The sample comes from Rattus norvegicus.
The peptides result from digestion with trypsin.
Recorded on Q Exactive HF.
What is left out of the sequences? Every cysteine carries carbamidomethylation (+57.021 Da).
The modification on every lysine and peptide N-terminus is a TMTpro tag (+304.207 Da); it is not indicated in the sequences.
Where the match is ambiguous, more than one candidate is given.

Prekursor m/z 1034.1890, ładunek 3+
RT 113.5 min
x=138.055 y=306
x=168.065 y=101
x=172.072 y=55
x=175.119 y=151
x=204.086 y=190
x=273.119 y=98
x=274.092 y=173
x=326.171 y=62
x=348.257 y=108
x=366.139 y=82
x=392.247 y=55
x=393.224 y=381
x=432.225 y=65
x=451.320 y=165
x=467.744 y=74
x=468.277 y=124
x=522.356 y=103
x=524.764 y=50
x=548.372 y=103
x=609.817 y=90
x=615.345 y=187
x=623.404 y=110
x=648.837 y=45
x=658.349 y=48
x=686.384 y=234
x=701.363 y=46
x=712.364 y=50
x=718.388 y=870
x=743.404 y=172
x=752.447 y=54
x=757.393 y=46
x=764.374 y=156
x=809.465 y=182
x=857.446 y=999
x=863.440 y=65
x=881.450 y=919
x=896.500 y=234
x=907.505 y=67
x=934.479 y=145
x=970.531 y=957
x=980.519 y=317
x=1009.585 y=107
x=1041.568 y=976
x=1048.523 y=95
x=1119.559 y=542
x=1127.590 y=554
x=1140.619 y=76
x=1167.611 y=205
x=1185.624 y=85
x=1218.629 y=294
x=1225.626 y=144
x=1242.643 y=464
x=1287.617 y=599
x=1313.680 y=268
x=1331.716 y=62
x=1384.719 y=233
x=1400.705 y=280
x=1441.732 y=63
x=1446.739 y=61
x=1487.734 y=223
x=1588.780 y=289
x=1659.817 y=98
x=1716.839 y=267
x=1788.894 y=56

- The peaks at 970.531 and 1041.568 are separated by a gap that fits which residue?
  The step is 71.037; alanine (A) has residue mass 71.037 and matches it.

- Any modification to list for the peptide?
  No modification to report.

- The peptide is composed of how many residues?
  The peptide has 27 residues.

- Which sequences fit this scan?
  - YFAGNLASGGAAGATSLCFVYPLDFAR [near certain, 99%]

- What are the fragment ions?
  - b5, 857.446
- b7, 1041.568
- b6, 970.531
- y7, 881.450
- y6, 718.388
- y10, 1287.617
- y9, 1127.590
- b10, 1242.643
- y3, 393.224
- y8, 980.519
- y13, 1588.780
- y11, 1400.705
- b11, 1313.680
- y15, 1716.839
- b3, 686.384
- b12, 1384.719
- y12, 1487.734
- b9-18, 1167.611
- b2, 615.345
- b4, 743.404
- y1, 175.119
- b10-17, 1225.626
- b1, 468.277
- internal ASGG, 273.119
- y14, 1659.817
- b9, 1185.624
- y7-18, 863.440
- y7-18(2+), 432.225
- b13, 1441.732
- internal PLD, 326.171
- internal GN, 172.072
- y6-17, 701.363

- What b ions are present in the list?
  b1, b2, b3, b4, b5, b6, b7, b9, b10, b11, b12 and b13.